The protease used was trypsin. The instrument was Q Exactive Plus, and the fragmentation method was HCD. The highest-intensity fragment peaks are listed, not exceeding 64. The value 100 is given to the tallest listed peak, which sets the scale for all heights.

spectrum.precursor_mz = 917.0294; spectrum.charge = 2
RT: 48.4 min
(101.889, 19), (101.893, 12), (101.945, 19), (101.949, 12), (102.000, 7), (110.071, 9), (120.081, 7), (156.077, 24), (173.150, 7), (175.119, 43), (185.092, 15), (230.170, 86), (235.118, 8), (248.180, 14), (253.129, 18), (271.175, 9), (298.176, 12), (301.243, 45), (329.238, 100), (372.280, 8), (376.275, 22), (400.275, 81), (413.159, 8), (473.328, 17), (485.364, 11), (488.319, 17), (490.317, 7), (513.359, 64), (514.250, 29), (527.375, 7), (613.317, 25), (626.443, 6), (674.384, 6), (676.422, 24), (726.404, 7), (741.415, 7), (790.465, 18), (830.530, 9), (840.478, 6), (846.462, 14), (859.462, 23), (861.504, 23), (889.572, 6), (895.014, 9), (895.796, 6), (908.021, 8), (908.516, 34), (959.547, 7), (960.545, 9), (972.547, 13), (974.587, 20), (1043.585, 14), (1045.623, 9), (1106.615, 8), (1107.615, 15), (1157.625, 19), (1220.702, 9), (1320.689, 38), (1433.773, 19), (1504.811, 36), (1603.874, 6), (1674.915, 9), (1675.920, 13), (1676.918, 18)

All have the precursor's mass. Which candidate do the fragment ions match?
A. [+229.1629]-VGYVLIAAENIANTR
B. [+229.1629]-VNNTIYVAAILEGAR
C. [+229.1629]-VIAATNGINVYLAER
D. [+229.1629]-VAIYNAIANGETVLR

The answer is [+229.1629]-VAIYNAIANGETVLR, option D. In terms of matched b and y ions, the counts are 3 for A, 3 for B, 5 for C and 18 for D.

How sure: 0.99
Peak annotations:
329.238,b1
230.170,whole tag
400.275,b2
513.359,b3
301.243,a1
175.119,y1
1320.689,y12
1504.811,y14
908.516,prec-NH3^2
676.422,b4
859.462,y8
861.504,b6
974.587,b7
1157.625,y11
1433.773,y13
790.465,b5
488.319,y4
1043.585,y10
972.547,y9
485.364,a3
1045.623,b8
271.175,y2-NH3
372.280,a2
908.021,prec-H2O^2
674.384,y6